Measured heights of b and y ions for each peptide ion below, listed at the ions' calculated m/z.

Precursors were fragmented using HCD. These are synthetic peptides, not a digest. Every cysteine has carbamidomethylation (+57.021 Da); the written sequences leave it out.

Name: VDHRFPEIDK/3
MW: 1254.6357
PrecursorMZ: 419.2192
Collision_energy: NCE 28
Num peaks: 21
147.11 260 y1
215.10 78 b2
254.63 46 b4++
262.14 142 y2
301.16 68 y5++
328.17 61 b5++
352.16 26 b3
375.22 79 y3
441.22 143 b7++
452.75 121 y7++
497.76 40 b8++
504.27 42 y4
508.26 64 b4
521.28 999 y8++
555.27 247 b9++
578.79 786 y9++
601.32 113 y5
655.33 41 b5
748.39 36 y6
881.43 38 b7
904.49 24 y7

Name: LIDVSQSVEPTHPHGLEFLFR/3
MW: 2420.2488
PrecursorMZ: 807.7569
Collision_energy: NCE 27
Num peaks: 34
175.12 45 y1
227.18 390 b2
322.19 13 y2
342.20 919 b3
435.27 13 y3
441.27 154 b4
509.78 17 y8++
528.30 81 b5
558.30 75 y9++
582.34 31 y4
626.83 49 y10++
656.36 43 b6
677.36 20 y11++
711.38 28 y5
725.88 503 y12++
743.39 33 b7
790.40 222 y13++
799.40 16 b15++
824.47 29 y6
839.94 278 y14++
842.46 9 b8
881.49 67 y7
883.45 659 y15++
947.48 241 y16++
971.50 21 b9
991.00 999 y17++
1018.55 34 y8
1040.53 190 y18++
1098.05 662 y19++
1115.60 264 y9
1154.59 32 y20++
1252.66 21 y10
1450.76 62 y12
1579.80 16 y13

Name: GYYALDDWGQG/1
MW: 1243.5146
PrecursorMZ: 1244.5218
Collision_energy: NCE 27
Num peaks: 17
204.10 126 y2
221.09 84 b2
261.12 112 y3
384.16 823 b3
447.20 257 y4
455.19 999 b4
562.23 66 y5
568.28 432 b5
677.25 93 y6
683.30 237 b6
790.34 149 y7
798.33 387 b7
861.37 113 y8
984.41 515 b8
1024.44 100 y9
1041.43 276 b9
1169.49 137 b10

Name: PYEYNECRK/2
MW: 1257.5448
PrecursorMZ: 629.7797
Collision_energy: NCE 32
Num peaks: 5
147.11 639 y1
261.12 955 b2
390.17 562 b3
998.44 999 y7
1161.50 850 y8

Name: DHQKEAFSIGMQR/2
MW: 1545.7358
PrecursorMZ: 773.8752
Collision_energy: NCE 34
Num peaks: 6
175.12 999 y1
253.09 756 b2
381.15 170 b3
491.24 74 y4
691.36 100 y6
716.36 182 y12++

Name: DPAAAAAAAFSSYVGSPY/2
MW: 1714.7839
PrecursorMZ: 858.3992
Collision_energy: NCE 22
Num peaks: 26
182.08 7 y1
279.13 999 y2
284.12 11 b3
355.16 33 b4
366.17 61 y3
423.19 81 y4
426.20 44 b5
497.24 53 b6
522.26 50 y5
568.27 84 b7
639.31 95 b8
685.32 23 y6
710.35 124 b9
772.35 11 y7
857.42 106 b10
859.38 34 y8
944.45 52 b11
1006.45 37 y9
1031.48 17 b12
1077.49 25 y10
1148.53 11 y11
1194.54 17 b13
1219.56 12 y12
1293.61 67 b14
1350.63 26 b15
1437.66 70 b16

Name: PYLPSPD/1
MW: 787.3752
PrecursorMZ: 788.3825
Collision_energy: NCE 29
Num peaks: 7
231.10 490 y2
261.12 130 b2
374.21 191 b3
415.18 999 y4
471.26 36 b4
528.27 180 y5
558.29 200 b5

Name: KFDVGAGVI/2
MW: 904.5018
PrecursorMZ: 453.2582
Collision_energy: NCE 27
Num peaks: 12
132.10 927 y1
231.17 68 y2
276.17 15 b2
309.67 70 b6++
338.18 48 b7++
387.71 28 b8++
391.20 57 b3
490.27 64 b4
547.29 92 b5
618.32 140 b6
675.35 999 b7
774.41 766 b8

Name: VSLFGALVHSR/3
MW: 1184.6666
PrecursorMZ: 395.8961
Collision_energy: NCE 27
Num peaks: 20
175.12 50 y1
187.11 243 b2
200.11 46 y3++
249.64 52 y4++
262.15 131 y2
300.19 12 b3
306.18 121 y5++
341.70 128 y6++
370.21 439 y7++
399.21 467 y3
443.75 825 y8++
498.28 508 y4
500.29 135 y9++
543.81 142 y10++
575.32 6 b6
611.36 360 y5
682.40 188 y6
688.40 5 b7
739.42 999 y7
886.49 446 y8

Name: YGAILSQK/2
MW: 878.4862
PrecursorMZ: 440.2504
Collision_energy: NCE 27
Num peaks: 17
147.11 65 y1
221.09 712 b2
238.15 1 y4++
275.17 83 y2
292.13 434 b3
294.69 15 y5++
330.21 8 y6++
358.72 2 y7++
362.20 377 y3
405.21 76 b4
475.29 552 y4
518.30 13 b5
588.37 369 y5
605.33 3 b6
659.41 469 y6
716.43 999 y7
733.39 2 b7

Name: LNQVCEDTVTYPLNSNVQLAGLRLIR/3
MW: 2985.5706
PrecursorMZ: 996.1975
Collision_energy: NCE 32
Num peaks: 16
175.12 453 y1
228.13 586 b2
288.20 65 y2
356.19 999 b3
399.77 41 y7++
401.29 84 y3
455.26 216 b4
832.50 716 y15++
914.03 260 y16++
964.56 551 y17++
1014.09 132 y18++
1064.62 413 y19++
1122.13 242 y20++
1186.65 214 y21++
1266.67 550 y22++
1316.20 209 y23++

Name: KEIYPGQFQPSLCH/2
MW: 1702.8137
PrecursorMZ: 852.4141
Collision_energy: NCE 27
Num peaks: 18
156.08 587 y1
258.14 125 b2
316.11 332 y2
371.23 232 b3
429.19 61 y3
534.29 630 b4
585.77 184 y10++
613.28 644 y5
667.30 137 y11++
741.33 43 y6
816.43 112 b7
888.40 115 y7
963.49 65 b8
1073.48 125 y9
1091.55 242 b9
1170.54 999 y10
1333.60 194 y11
1446.68 35 y12

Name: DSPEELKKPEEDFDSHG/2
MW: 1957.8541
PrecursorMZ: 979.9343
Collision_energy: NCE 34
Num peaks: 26
203.07 45 b2
213.10 878 y2
300.13 611 y3
415.16 216 y4
429.16 210 b4
558.20 468 b5
562.23 285 y5
580.75 44 y10++
644.79 17 y11++
671.29 157 b6
677.25 146 y6
701.34 18 y12++
765.86 23 y13++
772.86 31 b13++
806.30 116 y7
830.37 22 b14++
830.38 22 y14++
878.90 217 y15++
922.42 127 y16++
927.48 173 b8
935.34 72 y8
942.42 52 b16++
1032.39 999 y9
1160.49 331 y10
1288.58 126 y11
1401.66 48 y12